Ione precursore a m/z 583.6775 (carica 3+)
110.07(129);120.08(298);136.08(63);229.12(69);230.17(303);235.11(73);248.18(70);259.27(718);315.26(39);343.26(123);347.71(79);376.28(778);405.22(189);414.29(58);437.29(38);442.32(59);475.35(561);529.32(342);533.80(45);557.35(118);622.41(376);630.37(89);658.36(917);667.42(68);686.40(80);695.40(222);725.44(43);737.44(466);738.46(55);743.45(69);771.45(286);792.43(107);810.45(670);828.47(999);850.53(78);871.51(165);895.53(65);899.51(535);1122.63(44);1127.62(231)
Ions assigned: 376.28: y1+; 475.35: y2+; 622.41: y3+; 737.44: y4+; 850.53: y5+; 343.26: b1+; 414.29: b2+; 529.32: b3+; 658.36: b4+; 771.45: b5+; 828.47: b6+; 899.51: b7+; 1127.62: b9+; 315.26: a1+; 630.37: a4+; 743.45: a5+; 871.51: a7+; 229.12: int LD; 120.08: immonium F; 230.17: whole tag
Top hit: [TMT6plex]-LADELGALDFVK[TMT6plex], probability 0.99
PTMs: a TMT 6/10/11-plex tag on the N-terminus and a TMT 6/10/11-plex tag on K12
Calculated monoisotopic mass: 1748.0126 Da
Precursor error: -1.1 ppm
Share of listed intensity explained: 70%
Backbone bonds with an ion: 11 of 11
Neutral mass: 1748.011 Da
Order not shown by the fragments: none

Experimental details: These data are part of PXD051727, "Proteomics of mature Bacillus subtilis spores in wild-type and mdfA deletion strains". Origin (species): Bacillus subtilis PY79. Experimental condition: strain: PY79; material: mature spores; extract: high pH reversed-phase peptide fraction; fraction: 4. Peptides were produced with trypsin as the protease. Note that the instrument was Orbitrap Fusion.